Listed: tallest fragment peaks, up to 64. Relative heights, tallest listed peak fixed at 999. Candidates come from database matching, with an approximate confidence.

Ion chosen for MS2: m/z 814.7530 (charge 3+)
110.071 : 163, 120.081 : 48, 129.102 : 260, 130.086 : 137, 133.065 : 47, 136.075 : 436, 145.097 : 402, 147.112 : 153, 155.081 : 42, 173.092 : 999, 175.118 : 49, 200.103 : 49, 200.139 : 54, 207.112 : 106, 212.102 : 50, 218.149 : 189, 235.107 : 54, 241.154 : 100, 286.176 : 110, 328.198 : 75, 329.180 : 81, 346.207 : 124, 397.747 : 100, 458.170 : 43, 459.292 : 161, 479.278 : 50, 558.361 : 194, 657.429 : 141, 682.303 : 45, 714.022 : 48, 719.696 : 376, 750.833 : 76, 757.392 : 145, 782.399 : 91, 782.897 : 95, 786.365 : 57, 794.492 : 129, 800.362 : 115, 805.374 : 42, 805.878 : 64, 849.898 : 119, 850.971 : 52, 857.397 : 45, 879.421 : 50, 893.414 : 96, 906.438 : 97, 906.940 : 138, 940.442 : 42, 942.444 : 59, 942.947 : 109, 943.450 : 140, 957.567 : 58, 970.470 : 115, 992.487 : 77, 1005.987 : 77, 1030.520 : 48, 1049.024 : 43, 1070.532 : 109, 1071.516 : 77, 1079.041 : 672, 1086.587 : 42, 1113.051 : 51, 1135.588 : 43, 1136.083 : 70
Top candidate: TALPNMDREAKEEYHVVIQAK
Confidence: high, 99%
PTMs: none; Formula: C106H172N30O34S; Protein's organism: Homo sapiens
Identified fragments: 147.112 -> y1+, 218.149 -> y2+, 346.207 -> y3+, 459.292 -> y4+, 558.361 -> y5+, 657.429 -> y6+, 794.492 -> y7+, 397.747 -> y7++, 479.278 -> y8++, 1086.587 -> y9+, 1030.520 -> y17++, 1079.041 -> y18++, 719.696 -> y18+++, 1135.588 -> y19++, 757.392 -> y19+++, 173.092 -> b2+, 286.176 -> b3+, 893.414 -> b15++, 942.947 -> b16++, 992.487 -> b17++, 1049.024 -> b18++, 1113.051 -> b19++, 129.102 -> y1-H2O+, 130.086 -> y1-NH3+, 200.139 -> y2-H2O+, 328.198 -> y3-H2O+, 329.180 -> y3-NH3+, 1070.532 -> y18-NH3++, 155.081 -> b2-H2O+, 145.097 -> a2+, 200.103 -> int. QA, 212.102 -> int. PN, 458.170 -> int. PNMD, 110.071 -> imm(H), 136.075 -> imm(Y), 943.450 -> b16++ 13C, 1136.083 -> y19++ 13C

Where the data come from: Sample species: Homo sapiens. Conditions of this sample: material: urine; clinical group: healthy; extract: protein fraction (ultrafiltration retentate, digested); fraction: fraction 7-9; method: LC-MS/MS, Q Exactive. Fragmentation | HCD.